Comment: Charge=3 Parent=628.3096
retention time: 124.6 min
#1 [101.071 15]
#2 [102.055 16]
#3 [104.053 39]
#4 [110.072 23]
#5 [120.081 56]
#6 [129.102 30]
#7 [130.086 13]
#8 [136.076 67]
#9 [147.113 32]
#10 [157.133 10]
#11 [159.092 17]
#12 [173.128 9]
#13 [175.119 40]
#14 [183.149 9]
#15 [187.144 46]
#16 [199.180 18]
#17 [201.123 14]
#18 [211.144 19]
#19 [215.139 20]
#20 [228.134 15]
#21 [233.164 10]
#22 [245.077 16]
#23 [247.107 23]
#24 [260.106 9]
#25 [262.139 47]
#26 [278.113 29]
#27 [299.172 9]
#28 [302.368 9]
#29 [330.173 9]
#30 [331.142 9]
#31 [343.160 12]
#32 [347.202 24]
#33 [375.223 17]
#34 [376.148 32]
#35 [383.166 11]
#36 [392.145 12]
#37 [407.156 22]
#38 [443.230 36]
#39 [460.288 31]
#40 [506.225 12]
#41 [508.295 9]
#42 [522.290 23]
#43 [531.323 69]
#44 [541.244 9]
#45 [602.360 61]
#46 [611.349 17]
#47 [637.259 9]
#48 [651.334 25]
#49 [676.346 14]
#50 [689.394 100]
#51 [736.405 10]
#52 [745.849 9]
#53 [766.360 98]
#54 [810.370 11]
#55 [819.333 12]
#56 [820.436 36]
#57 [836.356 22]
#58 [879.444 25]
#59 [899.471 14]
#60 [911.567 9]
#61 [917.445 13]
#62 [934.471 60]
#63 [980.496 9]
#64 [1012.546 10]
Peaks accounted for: {"y1": 175.119, "y3": 347.202, "y4": 460.288, "y5": 531.323, "y6": 602.360, "y7": 689.394, "y8": 820.436, "y9": 934.471, "b2": 278.113, "b3": 407.156, "b4": 506.225, "b5": 637.259, "b7": 836.356, "y3-17": 330.173, "y9-17": 917.445, "b2-18": 260.106, "b7-17": 819.333, "internal LT-28": 187.144, "internal LT": 215.139, "internal LN": 228.134, "internal ALN": 299.172, "internal MQA": 331.142, "internal NEV": 343.160, "imm(Q)": 101.071, "imm(E)": 102.055, "imm(M)": 104.053, "imm(Y)": 136.076}
Peptide: YNEVMQALNMSAALTAR (99%)
Modifications: none
Theoretical neutral mass: 1881.9077 Da
Error: -0.4 ppm
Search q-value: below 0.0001
Residues the ladder does not order: Y1-N2, Q6-A7, T15-A16

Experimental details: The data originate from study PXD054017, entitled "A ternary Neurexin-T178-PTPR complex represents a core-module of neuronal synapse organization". The study covers Mus musculus and Rattus norvegicus. Proteolysis: trypsin. How were the ions fragmented? By HCD.